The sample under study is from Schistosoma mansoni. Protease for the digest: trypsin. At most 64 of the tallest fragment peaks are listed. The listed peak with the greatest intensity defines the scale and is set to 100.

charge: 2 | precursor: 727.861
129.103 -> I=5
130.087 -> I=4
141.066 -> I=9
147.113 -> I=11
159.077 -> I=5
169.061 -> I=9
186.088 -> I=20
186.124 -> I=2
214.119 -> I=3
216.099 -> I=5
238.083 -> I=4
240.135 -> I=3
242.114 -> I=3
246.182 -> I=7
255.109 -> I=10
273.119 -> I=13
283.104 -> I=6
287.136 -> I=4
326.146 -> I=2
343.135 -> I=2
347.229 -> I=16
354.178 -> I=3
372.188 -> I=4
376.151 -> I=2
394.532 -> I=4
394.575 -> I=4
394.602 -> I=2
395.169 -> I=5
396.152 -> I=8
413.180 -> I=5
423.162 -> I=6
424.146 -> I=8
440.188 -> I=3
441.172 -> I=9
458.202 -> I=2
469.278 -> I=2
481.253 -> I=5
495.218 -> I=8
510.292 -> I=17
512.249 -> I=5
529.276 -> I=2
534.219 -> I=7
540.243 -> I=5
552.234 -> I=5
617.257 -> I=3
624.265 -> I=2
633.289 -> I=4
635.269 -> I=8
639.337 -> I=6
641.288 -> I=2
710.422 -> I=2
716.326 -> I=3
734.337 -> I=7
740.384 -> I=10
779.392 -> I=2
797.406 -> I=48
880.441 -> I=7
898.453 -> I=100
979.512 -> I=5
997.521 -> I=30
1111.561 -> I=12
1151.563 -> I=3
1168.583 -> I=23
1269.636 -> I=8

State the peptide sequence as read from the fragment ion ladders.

The precursor sits at m/z 727.861 with charge 2+, so the neutral mass is 1453.707 Da.

y ions: C-terminus first, starting mass water plus a proton (19.018):
y1 147.113: +128.095 = K
y2 246.182: +99.069 = V
y3 347.229: +101.047 = T
y4 510.292: +163.063 = Y
y5 639.337: +129.045 = E
y6 740.384: +101.047 = T
y7 797.406: +57.022 = G
y8 898.453: +101.047 = T
y9 997.521: +99.068 = V
y10 1111.561: +114.040 = N
y11 1168.583: +57.022 = G
y12 1269.636: +101.053 = T
Delta (MH+ - last y): 185.08 = a gap (could be A + N, or G + Q, in either order)

b series from the N-terminal end, starting value H+ (1.007):
b2 186.088: +185.081 = a gap (could be A + N, or G + Q, in either order)
b3 287.136: +101.048 = T
b5 458.202: +171.066 = a gap (could be G + N, in either order)

Sequence with mass gaps: (185.081 Da)TGNVTGTEYTVK.

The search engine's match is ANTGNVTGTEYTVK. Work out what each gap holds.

185.081 = AN (calculated 185.080)
Calculated mass 1453.705 Da; observed 1453.707 Da.

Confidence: 0.99
Explained peaks: y1-18 129.103; y1-17 130.087; internal-TG-18 141.066; y1 147.113; internal-TG 159.077; b2-17 169.061; b2 186.088; internal-NV-28 186.124; internal-NV 214.119; internal-NT 216.099; y2 246.182; internal-NTG-18 255.109; internal-NTG 273.119; b3 287.136; b4-18 326.146; y3 347.229; internal-TGNV 372.188; b5-18 440.188; b5-17 441.172; b5 458.202; y4 510.292; b6-17 540.243; y5 639.337; b7-17 641.288; y6 740.384; y7-18 779.392; y7 797.406; y8-18 880.441; y8 898.453; y9-18 979.512; y9 997.521; y10 1111.561; y11-17 1151.563; y11 1168.583; y12 1269.636